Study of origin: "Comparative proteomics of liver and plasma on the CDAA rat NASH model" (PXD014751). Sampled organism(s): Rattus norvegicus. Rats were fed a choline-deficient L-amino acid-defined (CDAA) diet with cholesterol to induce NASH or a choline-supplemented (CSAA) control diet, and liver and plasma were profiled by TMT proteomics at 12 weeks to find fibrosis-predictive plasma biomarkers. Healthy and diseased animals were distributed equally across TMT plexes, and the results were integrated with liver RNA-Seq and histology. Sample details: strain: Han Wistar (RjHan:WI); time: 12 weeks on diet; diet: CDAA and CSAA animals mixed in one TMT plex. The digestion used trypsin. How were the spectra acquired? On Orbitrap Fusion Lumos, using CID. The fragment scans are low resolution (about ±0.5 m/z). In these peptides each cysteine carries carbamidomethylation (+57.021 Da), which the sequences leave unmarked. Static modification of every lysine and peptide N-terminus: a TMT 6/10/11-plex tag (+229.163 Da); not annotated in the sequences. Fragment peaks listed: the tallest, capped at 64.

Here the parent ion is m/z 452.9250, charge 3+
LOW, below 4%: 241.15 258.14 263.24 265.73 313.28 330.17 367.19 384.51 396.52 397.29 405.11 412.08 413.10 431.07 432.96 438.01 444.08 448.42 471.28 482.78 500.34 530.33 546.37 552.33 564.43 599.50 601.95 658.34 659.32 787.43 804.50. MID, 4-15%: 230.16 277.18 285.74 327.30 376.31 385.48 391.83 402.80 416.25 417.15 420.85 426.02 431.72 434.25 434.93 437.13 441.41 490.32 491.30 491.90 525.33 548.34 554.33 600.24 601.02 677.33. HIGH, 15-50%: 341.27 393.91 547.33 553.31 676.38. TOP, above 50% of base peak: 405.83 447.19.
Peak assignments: 277.18 (b3^2); 341.27 (b4^2); 376.31 (y1); 393.91 (y5-18^2); 402.80 (y5^2); 405.83 (b5^2); 416.25 (b2); 434.25 (b6^2); 447.19 (p-18^3); 471.28 (y6^2); 490.32 (y2); 525.33 (a3); 530.33 (y3-17); 547.33 (y3); 548.34 (y3 iso1); 553.31 (b3); 554.33 (b3 iso1); 658.34 (y4-18); 659.32 (y4-18 iso1); 676.38 (y4); 677.33 (y4 iso1)
Best hit: SVHQEGNK
Assignment confidence: 0.99
PTMs: only the fixed ones | Calculated mass: 1355.7563 Da | Error: -2.3 ppm | Backbone bonds with an ion: 6 of 7 | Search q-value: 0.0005 | Species: Rattus norvegicus